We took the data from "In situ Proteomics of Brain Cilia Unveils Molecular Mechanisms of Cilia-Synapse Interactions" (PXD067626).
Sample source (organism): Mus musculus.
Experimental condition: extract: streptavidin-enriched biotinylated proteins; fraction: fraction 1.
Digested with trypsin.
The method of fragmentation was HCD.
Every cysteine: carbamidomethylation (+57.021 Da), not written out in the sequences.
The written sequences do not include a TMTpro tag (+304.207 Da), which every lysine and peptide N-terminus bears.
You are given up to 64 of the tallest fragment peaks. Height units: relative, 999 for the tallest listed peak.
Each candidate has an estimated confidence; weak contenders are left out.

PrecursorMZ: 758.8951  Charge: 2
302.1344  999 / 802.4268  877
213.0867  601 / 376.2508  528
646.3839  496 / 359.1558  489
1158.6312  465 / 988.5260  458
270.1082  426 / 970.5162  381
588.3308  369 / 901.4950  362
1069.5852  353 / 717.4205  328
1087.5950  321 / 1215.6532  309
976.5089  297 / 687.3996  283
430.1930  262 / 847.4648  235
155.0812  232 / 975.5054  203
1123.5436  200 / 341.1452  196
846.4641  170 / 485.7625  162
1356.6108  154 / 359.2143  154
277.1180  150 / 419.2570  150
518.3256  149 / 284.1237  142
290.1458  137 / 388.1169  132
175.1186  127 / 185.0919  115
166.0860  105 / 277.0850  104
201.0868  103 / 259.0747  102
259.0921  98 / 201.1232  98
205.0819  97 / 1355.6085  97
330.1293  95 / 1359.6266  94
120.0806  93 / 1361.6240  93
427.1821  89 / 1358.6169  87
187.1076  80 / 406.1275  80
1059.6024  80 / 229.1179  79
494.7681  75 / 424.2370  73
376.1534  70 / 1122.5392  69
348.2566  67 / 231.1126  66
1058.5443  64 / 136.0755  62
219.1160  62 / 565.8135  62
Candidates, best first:
#1 APDVDVSVAGPDA [0.99]
Mods: only the fixed ones; Chemical formula: C59[13C]7H106N14[15N]2O24; Theoretical neutral mass: 1515.7741 Da; Precursor mass error: +1.0 ppm; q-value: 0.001; Protein's organism: Mus musculus; Neutral mass: 1515.776 Da; Order not fixed by the main ion series: P2-D3, D12-A13
Marked peaks: internal-GP 155.0812 | internal-PD-CO 185.0919 | internal-VS 187.1076 | y2 205.0819 | internal-PD 213.0867 | internal-GPD 270.1082 | y3-H2O 284.1237 | y3 302.1344 | internal-DVD 330.1293 | y4-H2O 341.1452 | a1 348.2566 | y4 359.1558 | b1 376.2508 | internal-PDVD 427.1821 | y5 430.1930 | b3 588.3308 | b4 687.3996 | b5 802.4268 | b6 901.4950 | b7-H2O 970.5162 | b7 988.5260 | a8 1059.6024 | b8-H2O 1069.5852 | b8 1087.5950 | b9 1158.6312 | b10 1215.6532